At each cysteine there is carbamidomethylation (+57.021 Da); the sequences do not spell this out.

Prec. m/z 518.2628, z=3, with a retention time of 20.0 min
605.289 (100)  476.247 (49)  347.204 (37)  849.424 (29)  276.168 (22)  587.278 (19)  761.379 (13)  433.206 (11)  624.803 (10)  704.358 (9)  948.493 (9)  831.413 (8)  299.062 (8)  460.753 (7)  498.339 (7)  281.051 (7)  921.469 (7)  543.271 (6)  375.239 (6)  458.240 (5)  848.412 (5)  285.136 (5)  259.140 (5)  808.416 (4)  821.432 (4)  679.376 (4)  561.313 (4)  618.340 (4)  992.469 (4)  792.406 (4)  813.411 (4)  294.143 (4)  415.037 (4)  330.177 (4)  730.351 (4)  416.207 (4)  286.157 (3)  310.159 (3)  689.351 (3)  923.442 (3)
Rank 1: FKVWGSSGVEEATR
Conf.: 99%
PTMs: none | Chemical formula: C69H105N19O22 | Error: -1.0 ppm | Matched intensity: 77% | Backbone bonds with an ion: 10 of 13 | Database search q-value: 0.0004 | Protein: Aldo/keto reductase (HNV28_03950, A0A7Y4IEB8) | Location: 30-43 | Taxon: Myxococcus xanthus
Fragment matches:
- 605.289: y5+
- 476.247: y4+
- 347.204: y3+
- 849.424: b8+
- 276.168: b2+
- 587.278: y5-H2O+
- 761.379: y7+
- 704.358: y6+
- 948.493: b9+
- 831.413: b8-H2O+
- 375.239: b3+
- 458.240: y4-H2O+
- 848.412: y8+
- 821.432: a8+
- 561.313: b4+
- 618.340: b5+
- 992.469: y10+
- 792.406: b7+
- 294.143: y5-H2O++
- 330.177: y3-NH3+
- 416.207: b8-H2O++
- 286.157: internal VW

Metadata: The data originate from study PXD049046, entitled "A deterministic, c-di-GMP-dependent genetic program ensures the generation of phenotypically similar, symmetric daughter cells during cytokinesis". Sample species: Myxococcus xanthus. The sample: material: cells; treatment: biotin 100 µM and cephalexin 35 µg/ml; time: 4 h; medium: 1% CTT liquid medium; extract: streptavidin enrichment of biotinylated proteins, on-bead tryptic digest. Cleavage enzyme: trypsin. Data were collected with HCD fragmentation on Orbitrap Exploris 480.